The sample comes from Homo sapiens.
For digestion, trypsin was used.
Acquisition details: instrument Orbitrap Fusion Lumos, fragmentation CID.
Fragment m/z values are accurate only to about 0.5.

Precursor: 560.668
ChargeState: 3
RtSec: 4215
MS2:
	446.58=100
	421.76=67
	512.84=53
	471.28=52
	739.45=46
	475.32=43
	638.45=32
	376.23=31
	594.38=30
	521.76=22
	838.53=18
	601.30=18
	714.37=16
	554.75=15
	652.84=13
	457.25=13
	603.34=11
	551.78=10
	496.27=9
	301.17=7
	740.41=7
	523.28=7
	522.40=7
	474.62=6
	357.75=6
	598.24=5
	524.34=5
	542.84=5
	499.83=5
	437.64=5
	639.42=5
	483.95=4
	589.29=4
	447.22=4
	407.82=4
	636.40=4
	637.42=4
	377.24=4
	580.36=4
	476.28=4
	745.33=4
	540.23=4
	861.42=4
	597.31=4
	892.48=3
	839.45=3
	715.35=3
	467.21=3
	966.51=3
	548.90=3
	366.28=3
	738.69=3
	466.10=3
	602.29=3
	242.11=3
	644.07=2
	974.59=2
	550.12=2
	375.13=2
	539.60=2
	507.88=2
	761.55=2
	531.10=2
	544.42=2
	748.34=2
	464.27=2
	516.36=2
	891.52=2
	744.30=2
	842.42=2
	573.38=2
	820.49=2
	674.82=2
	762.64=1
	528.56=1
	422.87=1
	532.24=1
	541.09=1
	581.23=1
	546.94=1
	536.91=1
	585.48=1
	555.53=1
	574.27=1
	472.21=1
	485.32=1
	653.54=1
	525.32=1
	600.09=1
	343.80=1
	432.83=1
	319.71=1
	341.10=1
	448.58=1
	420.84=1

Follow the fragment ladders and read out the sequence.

Charge 3+ and m/z 560.668 put the neutral mass of the precursor at 1678.982 Da.

Stepping through the y ions from the C-terminus, beginning from water plus a proton (19.018):
y1 376.23: +357.21 = K(+229.16)
y2 475.32: +99.09 = V
y3 638.45: +163.13 = Y
y4 739.45: +101.00 = T
y5 838.53: +99.08 = V
y6 966.51: +127.98 = Q
Last y ion to whole peptide (MH+): 713.48 = a gap of unknown composition

Reading the b ions from the N-terminus, with a proton (1.007) as the start:
b(n) 601.30: +600.29 = a gap of unknown composition
b(n) 714.37: +113.07 = L/I

What the steps support is [600.29]LQVTYVK[TMT6plex]; they leave the rest open. L is written for L/I.

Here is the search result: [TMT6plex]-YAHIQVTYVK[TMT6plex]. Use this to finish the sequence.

- [TMT6plex]-YAH: calculated 600.322, observed 600.29
Peptide mass: 1678.981 Da (calculated).

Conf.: secure, 99%
Labelled peaks: 376.23 -> y(1), 377.24 -> y(1) 13C, 421.76 -> b(5)^2, 457.25 -> y(2)-18, 471.28 -> b(6)^2, 475.32 -> y(2), 476.28 -> y(2) 13C, 483.95 -> y(6)^2, 512.84 -> b(7)-18^2, 521.76 -> b(7)^2, 554.75 -> p-18^3, 594.38 -> b(8)-18^2, 601.30 -> b(3), 602.29 -> b(3) 13C, 603.34 -> b(8)^2, 638.45 -> y(3), 639.42 -> y(3) 13C, 652.84 -> b(9)^2, 714.37 -> b(4), 715.35 -> b(4) 13C, 739.45 -> y(4), 740.41 -> y(4) 13C, 838.53 -> y(5), 839.45 -> y(5) 13C, 966.51 -> y(6)